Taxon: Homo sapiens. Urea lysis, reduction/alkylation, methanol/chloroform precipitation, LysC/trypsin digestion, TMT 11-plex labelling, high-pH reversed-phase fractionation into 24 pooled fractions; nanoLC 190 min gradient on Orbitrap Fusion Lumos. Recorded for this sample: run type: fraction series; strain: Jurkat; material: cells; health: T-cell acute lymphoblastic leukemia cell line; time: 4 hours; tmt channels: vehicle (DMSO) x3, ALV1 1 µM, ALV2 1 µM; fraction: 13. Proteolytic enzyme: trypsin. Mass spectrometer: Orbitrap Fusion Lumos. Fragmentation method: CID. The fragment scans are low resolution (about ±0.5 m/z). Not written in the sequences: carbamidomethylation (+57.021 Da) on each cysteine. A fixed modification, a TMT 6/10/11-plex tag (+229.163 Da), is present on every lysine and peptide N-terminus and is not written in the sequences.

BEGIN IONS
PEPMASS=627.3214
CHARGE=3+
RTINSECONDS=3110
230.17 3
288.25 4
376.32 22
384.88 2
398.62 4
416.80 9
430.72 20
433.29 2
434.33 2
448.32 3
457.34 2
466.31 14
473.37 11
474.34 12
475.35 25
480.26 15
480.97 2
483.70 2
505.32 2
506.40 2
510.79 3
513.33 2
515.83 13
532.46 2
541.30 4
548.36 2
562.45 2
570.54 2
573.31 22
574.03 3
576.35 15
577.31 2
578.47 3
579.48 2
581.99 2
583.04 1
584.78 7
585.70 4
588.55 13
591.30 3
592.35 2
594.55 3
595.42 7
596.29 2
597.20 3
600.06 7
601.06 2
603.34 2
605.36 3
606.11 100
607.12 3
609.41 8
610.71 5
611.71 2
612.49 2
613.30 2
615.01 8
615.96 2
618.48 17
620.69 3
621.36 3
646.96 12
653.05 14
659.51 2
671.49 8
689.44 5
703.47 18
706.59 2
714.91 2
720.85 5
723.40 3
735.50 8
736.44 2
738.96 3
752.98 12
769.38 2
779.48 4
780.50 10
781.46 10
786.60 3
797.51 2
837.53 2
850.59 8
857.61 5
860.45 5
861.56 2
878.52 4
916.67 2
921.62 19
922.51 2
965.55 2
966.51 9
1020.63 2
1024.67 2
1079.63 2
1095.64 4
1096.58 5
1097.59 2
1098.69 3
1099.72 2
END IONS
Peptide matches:
#1 ACDM(+15.99)HVADM(+15.99)LVK 0.99
Elemental formula: C73[13C]8H136N18[15N]2O24S3; Monoisotopic mass: 1878.9408 Da; Error: +0.9 ppm; Intensity explained: 41%; Backbone bonds with an ion: 10 of 11; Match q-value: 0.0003; Stretches of unproven order: A1-C2
Marked peaks:
376.32,y1
475.35,y2
588.55,y3
735.50,y4
850.59,y5
921.62,y6
1020.63,y7
653.05,y9++
474.34,y10+++
576.35,b3
723.40,b4
860.45,b5
430.72,b5++
480.26,b6++
515.83,b7++
573.31,b8++
646.96,b9++
703.47,b10++
752.98,b11++
433.29,a2
577.31,b3 isotope
736.44,y4 isotope
861.56,b5 isotope
922.51,y6 isotope